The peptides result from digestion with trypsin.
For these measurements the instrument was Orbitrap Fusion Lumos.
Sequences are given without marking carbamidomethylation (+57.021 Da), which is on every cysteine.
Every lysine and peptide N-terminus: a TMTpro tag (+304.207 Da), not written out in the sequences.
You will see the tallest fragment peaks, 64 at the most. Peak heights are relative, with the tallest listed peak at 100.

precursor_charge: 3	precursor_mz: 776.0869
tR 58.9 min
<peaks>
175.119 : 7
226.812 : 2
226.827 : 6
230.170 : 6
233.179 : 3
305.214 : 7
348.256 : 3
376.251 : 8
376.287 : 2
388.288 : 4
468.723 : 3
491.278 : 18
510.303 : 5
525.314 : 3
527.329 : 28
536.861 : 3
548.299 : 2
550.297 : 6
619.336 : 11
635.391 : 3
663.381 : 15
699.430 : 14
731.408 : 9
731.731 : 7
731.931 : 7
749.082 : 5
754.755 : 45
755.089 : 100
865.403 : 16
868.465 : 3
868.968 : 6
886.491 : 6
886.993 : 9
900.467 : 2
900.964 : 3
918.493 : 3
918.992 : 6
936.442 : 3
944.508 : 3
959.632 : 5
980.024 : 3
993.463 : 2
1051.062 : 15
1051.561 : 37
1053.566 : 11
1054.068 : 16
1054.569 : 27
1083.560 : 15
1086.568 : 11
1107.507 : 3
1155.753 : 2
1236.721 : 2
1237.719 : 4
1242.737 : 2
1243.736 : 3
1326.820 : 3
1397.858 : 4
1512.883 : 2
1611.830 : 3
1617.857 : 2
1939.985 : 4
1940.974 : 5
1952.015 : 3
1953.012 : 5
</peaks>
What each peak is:
mz,ion
755.089,prec-CH4SO+++ 13C
754.755,prec-CH4SO+++
527.329,y(5)
491.278,b(2)
865.403,b(6)
619.336,b(4)
886.993,y(15)-CH4SO++ 13C
376.251,b(1)
175.119,y(1)
305.214,intact tag
886.491,y(15)-CH4SO++
918.992,y(15)++ 13C
959.632,y(6)
510.303,y(5)-NH3
1397.858,y(11)-CH4SO
900.964,b(12)++ 13C
1326.820,y(10)-CH4SO
348.256,a(1)
936.442,b(7)
918.493,y(15)++
1107.507,b(9)
536.861,y(7)++
1512.883,y(12)-CH4SO
993.463,b(8)
900.467,b(12)++
1155.753,y(8)-CH4SO
548.299,b(3)
Best match: ADGAMDAGNM[+15.9949]LKPALAR [very high, 99%]
Formula: C86[13C]14H170N24[15N]4O30S2
Calculated monoisotopic mass: 2325.2430 Da
Mass error: -1.8 ppm
Intensity explained: 53%
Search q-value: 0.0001
Neutral mass: 2325.239 Da
Stretches of unproven order: M5-D6, P13-A16